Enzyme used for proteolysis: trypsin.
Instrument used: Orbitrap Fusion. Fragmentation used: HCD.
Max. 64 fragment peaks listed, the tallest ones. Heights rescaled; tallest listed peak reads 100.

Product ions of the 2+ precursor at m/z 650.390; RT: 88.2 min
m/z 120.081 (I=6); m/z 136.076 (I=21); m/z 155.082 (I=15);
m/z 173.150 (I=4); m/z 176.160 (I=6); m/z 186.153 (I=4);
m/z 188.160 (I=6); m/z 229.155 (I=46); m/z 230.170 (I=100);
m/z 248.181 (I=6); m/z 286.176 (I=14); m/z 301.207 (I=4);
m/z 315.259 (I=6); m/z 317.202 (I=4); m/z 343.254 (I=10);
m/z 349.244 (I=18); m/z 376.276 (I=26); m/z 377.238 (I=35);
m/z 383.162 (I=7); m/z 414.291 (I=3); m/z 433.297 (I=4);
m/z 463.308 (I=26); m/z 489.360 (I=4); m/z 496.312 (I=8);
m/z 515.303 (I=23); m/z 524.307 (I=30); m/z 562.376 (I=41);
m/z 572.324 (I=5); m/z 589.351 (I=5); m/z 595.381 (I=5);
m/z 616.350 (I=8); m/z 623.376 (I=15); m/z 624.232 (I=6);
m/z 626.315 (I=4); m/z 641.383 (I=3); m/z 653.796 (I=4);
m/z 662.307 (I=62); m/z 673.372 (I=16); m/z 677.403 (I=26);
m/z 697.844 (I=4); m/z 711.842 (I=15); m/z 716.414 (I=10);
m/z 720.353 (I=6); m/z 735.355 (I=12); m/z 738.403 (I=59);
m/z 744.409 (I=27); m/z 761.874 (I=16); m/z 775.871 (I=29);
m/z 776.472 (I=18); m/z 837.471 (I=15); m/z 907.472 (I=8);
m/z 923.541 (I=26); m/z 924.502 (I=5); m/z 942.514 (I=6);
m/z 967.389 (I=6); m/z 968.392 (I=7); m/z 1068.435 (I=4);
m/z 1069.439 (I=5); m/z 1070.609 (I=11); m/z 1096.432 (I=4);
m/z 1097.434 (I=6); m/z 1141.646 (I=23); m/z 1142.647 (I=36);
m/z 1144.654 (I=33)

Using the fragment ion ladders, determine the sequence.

Charge 2+ and m/z 650.390 put the neutral mass of the precursor at 1298.765 Da.

y ladder from the C-terminus, baseline water + proton = 19.018:
y1 376.276: +357.258 = K(+229.16)
y2 463.308: +87.032 = S
y3 562.376: +99.068 = V
y4 677.403: +115.027 = D
y5 776.472: +99.069 = V
y6 923.541: +147.069 = F
From the last y ion up to MH+: 376.23 = F with the terminal +229.16

For the b series, read from the N-terminus and start from a proton (1.007):
b1 377.238: +376.231 = F with the terminal +229.16
b2 524.307: +147.069 = F
b3 623.376: +99.069 = V
b4 738.403: +115.027 = D
b5 837.471: +99.068 = V
b6 924.502: +87.031 = S
Between the last b ion and the whole peptide (MH+ - H2O): 357.26 = K(+229.16)

The match is (tmt)-FFVDVSK(tmt) (calculated mass 1298.764 Da).

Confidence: firm
Identified fragments: immonium F 120.081; intact tag 230.170; a1 349.244; y1 376.276; b1 377.238; y2 463.308; a2 496.312; b2 524.307; y3 562.376; a3 595.381; b3 623.376; prec-18^2 641.383; y4 677.403; b4 738.403; y5 776.472; b5 837.471; y6 923.541; b6 924.502